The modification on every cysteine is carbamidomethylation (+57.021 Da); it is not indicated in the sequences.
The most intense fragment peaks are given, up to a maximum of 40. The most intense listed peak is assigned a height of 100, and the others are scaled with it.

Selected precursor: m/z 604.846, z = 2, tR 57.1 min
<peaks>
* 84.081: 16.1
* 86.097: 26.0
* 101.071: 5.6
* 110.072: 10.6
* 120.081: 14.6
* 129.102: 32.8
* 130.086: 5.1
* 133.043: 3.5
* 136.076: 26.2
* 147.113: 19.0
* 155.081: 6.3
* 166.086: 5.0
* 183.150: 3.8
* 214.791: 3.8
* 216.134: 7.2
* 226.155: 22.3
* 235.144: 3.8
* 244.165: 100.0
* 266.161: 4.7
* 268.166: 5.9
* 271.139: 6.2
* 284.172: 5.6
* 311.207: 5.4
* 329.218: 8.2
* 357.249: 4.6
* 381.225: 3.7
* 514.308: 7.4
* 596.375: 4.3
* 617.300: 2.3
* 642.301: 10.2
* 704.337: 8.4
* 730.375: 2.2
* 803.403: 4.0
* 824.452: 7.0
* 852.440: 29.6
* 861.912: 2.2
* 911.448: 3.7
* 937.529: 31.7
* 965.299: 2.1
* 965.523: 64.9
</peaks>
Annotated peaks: y1 +K at 147.11, y2 +P at 244.17, y3 +L at 357.25, b3 +(-17.03)-QRL at 381.23, b5 +CT at 642.30, b7 +PL at 852.44, b8 +L at 965.52, y1-H2O at 129.10, y1-NH3 at 130.09, y2-H2O at 226.16, a8 at 937.53, imm K-NH3 at 84.08, imm L/I at 86.10, imm Q at 101.07, imm C(cam) at 133.04
Ranking:
#1 (-17.03)-QRLCTPLLPK (99%)
Molecular formula: C54H93N15O14S
Share of listed intensity explained: 70%
Source protein: Properdin (CFP, P27918)
Residues: 404-413
Organism: Homo sapiens
Residues whose order the peaks leave open: Q1-L3, C4-T5, P6-L7

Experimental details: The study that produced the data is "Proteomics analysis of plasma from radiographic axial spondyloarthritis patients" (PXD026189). Origin (species): Homo sapiens. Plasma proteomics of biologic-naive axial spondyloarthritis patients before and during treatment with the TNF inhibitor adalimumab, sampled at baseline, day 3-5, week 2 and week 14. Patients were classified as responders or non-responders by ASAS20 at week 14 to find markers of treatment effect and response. Sample details: material: depleted plasma; treatment: adalimumab; clinical group: axial spondyloarthritis, non-responder. The digest was prepared with trypsin. Mass spectrometer: Q Exactive HF.